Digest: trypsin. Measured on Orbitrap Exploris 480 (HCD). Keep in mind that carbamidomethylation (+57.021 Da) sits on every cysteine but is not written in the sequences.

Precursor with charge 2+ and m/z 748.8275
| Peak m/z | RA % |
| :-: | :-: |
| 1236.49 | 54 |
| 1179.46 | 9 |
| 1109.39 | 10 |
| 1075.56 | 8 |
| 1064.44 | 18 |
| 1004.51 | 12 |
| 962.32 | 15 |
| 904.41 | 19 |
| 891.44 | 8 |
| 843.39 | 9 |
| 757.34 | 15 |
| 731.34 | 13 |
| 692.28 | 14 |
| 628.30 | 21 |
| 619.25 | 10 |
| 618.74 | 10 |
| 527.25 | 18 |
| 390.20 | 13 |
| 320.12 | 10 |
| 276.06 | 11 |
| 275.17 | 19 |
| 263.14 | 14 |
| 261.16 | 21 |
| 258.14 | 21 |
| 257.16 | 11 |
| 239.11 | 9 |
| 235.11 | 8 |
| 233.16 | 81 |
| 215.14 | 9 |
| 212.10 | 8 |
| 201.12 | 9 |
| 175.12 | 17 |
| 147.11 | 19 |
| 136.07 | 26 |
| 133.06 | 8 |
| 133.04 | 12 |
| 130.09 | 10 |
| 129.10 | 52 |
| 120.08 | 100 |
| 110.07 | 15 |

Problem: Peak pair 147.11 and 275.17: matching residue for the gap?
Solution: The difference is 128.06, which corresponds to glutamine (Q), residue mass 128.06.

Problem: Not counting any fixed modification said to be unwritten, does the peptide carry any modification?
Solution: No, nothing to report.

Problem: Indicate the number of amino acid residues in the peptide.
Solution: Length: 12 residues.

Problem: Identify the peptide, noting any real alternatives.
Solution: LFGDCFETHDQK
P(correct): 99%

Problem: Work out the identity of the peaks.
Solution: imm H = 110.07, imm F = 120.08, y1-H2O = 129.10, y1-NH3 = 130.09, imm C(cam) = 133.04, y1 = 147.11, a2 = 233.16, TH internal = 239.11, y2-H2O = 257.16, y2-NH3 = 258.14, b2 = 261.16, y2 = 275.17, DC internal = 276.06, FGD internal = 320.12, y3 = 390.20, y4 = 527.25, y10^2 = 618.74, y10^2 13C = 619.25, y5 = 628.30, y11^2 = 692.28, y6 = 757.34, y7 = 904.41, y8 = 1064.44, y9 = 1179.46, y10 = 1236.49

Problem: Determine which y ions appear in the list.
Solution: y1, y2, y3, y4, y5, y6, y7, y8, y9, y10 and y11.

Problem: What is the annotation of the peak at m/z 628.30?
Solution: The identity of the m/z 628.30 peak is y5: the last 5 residues (THDQK), charge 1+.

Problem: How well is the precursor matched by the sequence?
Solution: Calc. m/z 748.8274, error +0.2 ppm.